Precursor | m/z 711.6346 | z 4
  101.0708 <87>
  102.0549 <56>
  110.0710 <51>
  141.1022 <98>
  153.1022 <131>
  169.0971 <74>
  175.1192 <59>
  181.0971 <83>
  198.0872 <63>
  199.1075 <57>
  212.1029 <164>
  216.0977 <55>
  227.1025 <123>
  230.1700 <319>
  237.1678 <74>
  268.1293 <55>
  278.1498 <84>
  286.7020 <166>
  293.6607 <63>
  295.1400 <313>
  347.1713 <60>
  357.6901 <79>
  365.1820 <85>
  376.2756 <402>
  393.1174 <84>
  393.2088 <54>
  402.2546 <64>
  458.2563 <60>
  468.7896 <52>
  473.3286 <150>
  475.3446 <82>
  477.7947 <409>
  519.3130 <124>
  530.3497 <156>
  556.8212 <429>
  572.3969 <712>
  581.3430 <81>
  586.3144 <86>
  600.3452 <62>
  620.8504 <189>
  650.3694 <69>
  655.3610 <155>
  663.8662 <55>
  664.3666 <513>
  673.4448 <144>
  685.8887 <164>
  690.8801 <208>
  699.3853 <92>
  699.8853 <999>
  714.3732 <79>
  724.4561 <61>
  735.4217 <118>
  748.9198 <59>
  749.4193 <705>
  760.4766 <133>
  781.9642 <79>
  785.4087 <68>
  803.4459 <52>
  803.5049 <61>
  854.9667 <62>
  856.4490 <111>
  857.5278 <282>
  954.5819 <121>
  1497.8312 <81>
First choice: [TMT6plex]-EK[TMT6plex]SPPDQSAVPNT[Phospho]PPSTPVK[TMT6plex]
ID confidence: confident
Other contenders: none
Modified residues: a TMT 6/10/11-plex tag on the N-terminus, a TMT 6/10/11-plex tag on K2, phosphorylation on T13 and a TMT 6/10/11-plex tag on K20 | Elemental formula: C114[13C]12H207N27[15N]3O41P | Precursor error: +0.2 ppm | Share of listed intensity explained: 71% | Protein: Alpha-adducin (Add1, Q63028) | Location: 598-617 | Measured neutral mass: 2842.509 Da
Peak annotations: Imm-Q = 101.07 | Imm-E = 102.05 | internal TP-H2O = 181.10 | internal QS-H2O = 198.09 | internal TP = 199.11 | internal PN = 212.10 | internal QS = 216.10 | whole tag = 230.17 | y3^2 = 286.70 | y1 = 376.28 | internal PNT[Phospho] = 393.12 | b3^2 = 402.25 | y7-H2O^2 = 468.79 | y2 = 475.34 | y7^2 = 477.79 | y8-H3PO4^2 = 519.31 | b6^2 = 556.82 | y3 = 572.40 | b7^2 = 620.85 | b8-H2O^2 = 655.36 | b8^2 = 664.37 | y4 = 673.44 | b9-H2O^2 = 690.88 | b9^2 = 699.89 | y11-H2O^2 = 714.37 | b10^2 = 749.42 | y5 = 760.48 | b3 = 803.50 | b12^2 = 854.97 | y6 = 857.53 | y7 = 954.58 | b10 = 1497.83

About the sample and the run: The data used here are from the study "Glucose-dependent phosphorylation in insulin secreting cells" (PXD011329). Sample from Rattus norvegicus. Protein digestion was performed with trypsin. Instrument: LTQ Orbitrap Elite.